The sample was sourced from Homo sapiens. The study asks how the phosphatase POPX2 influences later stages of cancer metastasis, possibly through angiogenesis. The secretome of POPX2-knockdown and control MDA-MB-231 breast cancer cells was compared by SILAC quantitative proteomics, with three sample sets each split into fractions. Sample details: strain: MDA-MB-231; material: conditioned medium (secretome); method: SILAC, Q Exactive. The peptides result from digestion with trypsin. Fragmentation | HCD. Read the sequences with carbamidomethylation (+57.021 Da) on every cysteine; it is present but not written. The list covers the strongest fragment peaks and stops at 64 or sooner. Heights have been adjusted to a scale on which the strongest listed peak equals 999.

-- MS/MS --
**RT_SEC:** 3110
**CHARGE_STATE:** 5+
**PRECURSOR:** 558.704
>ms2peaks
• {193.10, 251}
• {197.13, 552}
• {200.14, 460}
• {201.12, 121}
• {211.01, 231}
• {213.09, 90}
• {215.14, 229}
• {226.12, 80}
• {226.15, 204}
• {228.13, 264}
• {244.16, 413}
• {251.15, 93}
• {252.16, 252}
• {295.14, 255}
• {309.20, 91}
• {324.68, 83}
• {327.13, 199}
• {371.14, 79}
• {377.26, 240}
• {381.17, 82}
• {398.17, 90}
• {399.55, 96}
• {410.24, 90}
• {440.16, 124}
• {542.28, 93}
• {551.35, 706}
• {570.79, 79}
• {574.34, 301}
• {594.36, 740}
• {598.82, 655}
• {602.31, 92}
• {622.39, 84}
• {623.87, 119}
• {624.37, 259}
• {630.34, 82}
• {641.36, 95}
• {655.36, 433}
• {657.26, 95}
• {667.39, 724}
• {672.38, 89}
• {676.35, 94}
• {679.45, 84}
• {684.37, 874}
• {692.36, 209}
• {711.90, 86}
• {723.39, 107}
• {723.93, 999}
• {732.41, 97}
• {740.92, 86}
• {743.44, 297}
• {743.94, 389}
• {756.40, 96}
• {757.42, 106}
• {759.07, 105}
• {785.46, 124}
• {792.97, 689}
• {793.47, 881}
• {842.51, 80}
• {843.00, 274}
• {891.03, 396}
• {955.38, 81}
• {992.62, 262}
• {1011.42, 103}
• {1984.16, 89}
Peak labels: y2-H2O 226.15, y2 244.16, b4-H2O 371.14, internal GWH 381.17, y5 551.35, y16+++ 594.36, b7-H2O 657.26, internal PVVGWH 676.35, y6 679.45, y13++ 743.44, y13++ 13C 743.94, y14++ 792.97, y14++ 13C 793.47, y15++ 842.51, y15++ 13C 843.00, y16++ 891.03, y9 992.62
Matches:
- EGAMSAQLGYPVVGWHIANKKPPLPK selected as M+1, probability 0.90
PTMs: none | Monoisotopic mass: 2787.4894 Da | Intensity explained: 36% | Bond coverage: 8 of 25 | Precursor neutral mass: 2788.484 Da (M+1 peak) | Residues whose order the peaks leave open: E1-Y10, G14-I17, A18-K20, P22-L24, P25-K26